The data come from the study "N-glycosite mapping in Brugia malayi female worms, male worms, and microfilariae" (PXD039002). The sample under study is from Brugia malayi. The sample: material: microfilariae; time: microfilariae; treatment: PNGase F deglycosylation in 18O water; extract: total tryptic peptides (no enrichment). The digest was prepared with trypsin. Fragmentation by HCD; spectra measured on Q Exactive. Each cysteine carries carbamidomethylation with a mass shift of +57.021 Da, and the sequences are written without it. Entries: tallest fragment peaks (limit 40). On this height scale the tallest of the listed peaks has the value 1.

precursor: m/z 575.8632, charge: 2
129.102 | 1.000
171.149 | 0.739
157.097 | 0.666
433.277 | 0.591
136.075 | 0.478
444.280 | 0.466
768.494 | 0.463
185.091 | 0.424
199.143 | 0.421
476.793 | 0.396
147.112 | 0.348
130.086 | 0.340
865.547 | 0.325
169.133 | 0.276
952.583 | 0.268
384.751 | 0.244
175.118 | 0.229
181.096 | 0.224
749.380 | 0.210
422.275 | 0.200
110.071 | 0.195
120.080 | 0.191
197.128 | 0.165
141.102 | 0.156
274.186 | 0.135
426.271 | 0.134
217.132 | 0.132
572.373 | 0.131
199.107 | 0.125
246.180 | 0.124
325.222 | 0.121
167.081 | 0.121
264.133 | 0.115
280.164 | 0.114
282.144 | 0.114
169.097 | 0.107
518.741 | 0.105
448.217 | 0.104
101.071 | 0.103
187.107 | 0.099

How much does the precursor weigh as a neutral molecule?
A neutral mass of 1149.712 Da follows from (m/z − 1.00728) × 2.

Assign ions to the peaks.
147.112: y1 +K, 246.180: y2 +V, 444.280: y4 +PT, 572.373: y5 +K, 768.494: y7 +PV, 384.751: y7^2, 865.547: y8 +P, 433.277: y8^2, 952.583: y9 +S, 476.793: y9^2, 199.143: b2 +VV, 129.102: y1-H2O, 130.086: y1-NH3, 426.271: y4-H2O, 171.149: a2, 157.097: int SP-CO, 167.081: int SP-H2O, 169.097: int VS-H2O, 169.133: int PV-CO, 181.096: int PT-H2O, 185.091: int SP, 187.107: int VS, 197.128: int PV, 199.107: int PT, 264.133: int SPP-H2O, 282.144: int SPP, 325.222: int PVK, 422.275: int PPVK

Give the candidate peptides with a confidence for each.
#1 VVSPPVKPTVK (confidence 0.99)